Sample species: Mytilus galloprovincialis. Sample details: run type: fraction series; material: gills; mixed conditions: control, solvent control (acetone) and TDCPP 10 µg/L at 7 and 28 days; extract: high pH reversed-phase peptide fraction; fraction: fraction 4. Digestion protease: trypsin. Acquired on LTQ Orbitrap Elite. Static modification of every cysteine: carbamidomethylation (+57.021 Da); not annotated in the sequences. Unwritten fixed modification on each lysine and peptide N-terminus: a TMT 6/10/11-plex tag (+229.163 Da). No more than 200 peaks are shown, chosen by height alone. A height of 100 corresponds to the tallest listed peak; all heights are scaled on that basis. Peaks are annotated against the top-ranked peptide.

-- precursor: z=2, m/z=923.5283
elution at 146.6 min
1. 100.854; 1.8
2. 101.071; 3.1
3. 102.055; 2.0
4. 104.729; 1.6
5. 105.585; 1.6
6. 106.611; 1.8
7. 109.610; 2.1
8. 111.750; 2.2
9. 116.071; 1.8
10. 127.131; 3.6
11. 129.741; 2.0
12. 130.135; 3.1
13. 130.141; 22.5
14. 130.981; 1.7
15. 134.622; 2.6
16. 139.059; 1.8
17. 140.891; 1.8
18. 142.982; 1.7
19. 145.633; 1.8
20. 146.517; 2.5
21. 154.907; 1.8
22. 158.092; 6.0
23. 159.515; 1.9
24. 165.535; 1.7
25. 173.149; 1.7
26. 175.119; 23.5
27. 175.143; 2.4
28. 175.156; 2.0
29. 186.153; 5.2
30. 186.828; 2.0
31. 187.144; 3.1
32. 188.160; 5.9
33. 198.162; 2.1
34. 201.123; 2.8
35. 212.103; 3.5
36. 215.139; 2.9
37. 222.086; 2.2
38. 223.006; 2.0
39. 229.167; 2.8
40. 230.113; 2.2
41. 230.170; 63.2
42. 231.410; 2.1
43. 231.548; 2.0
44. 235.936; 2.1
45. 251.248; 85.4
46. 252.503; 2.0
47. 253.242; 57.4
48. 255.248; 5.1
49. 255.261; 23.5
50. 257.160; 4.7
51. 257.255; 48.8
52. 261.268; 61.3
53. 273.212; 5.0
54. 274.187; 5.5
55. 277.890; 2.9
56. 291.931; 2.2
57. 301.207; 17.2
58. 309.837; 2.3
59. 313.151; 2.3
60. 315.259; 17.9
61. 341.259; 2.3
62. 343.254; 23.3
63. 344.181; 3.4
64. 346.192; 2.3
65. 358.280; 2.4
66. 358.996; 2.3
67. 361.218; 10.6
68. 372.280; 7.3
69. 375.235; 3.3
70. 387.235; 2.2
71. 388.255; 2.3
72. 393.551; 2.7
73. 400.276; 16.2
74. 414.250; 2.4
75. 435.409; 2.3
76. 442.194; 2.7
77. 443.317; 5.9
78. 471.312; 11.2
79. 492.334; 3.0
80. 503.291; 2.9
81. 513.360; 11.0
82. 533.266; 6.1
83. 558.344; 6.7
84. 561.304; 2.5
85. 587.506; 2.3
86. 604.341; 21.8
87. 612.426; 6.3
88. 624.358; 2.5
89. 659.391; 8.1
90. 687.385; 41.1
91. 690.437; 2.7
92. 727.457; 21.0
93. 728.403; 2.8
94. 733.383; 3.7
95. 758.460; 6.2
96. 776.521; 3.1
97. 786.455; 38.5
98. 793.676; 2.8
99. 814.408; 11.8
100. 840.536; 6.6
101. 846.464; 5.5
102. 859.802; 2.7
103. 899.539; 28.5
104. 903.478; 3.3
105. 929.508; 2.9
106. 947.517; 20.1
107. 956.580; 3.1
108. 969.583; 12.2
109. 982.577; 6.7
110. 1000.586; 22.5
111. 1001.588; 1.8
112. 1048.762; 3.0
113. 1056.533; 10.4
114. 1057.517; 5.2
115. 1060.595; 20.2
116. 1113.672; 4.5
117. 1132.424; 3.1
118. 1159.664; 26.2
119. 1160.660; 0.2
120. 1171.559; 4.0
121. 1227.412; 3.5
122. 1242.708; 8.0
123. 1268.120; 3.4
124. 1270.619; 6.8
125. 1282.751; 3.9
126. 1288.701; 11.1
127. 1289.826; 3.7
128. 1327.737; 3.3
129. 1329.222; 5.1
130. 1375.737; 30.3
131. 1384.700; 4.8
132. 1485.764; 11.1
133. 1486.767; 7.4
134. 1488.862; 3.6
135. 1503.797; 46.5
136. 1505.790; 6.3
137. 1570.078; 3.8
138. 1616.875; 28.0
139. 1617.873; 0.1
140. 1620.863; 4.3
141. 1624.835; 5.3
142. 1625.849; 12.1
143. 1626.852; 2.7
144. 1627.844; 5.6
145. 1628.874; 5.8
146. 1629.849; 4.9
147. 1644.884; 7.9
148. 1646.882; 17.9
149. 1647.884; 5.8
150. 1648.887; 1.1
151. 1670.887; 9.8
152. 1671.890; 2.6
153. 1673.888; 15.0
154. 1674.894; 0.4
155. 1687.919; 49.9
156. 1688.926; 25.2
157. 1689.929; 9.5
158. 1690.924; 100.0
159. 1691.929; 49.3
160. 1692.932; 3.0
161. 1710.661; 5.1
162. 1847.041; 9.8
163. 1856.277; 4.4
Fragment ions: 175.12 (y1), 274.19 (y2), 375.24 (y3), 503.29 (y4), 604.34 (y5), 733.38 (y6), 846.46 (y7), 947.52 (y8), 1060.60 (y9), 1159.66 (y10), 1288.70 (y11), 1375.74 (y12), 1503.80 (y13), 343.25 (b1), 471.31 (b2), 558.34 (b3), 687.39 (b4), 786.46 (b5), 899.54 (b6), 1000.59 (b7), 1113.67 (b8), 1242.71 (b9), 158.09 (y1-NH3), 257.16 (y2-NH3), 929.51 (y8-H2O), 982.58 (b7-H2O), 315.26 (a1), 443.32 (a2), 659.39 (a4), 758.46 (a5), 344.18 (TLE internal), 101.07 (Imm-Q), 102.06 (Imm-E), 230.17 (tag ion), 127.13 (reporter ion), 130.14 (reporter ion), 130.14 (reporter ion), 1001.59 (b7 iso1), 1160.66 (y10 iso1)
ID: LQSEVITLETQTVR
Estimated probability: 0.99
Share of listed intensity explained: 35%; Bonds covered: 13 of 13; Taxon: Mytilus galloprovincialis; Order not fixed by the main ion series: none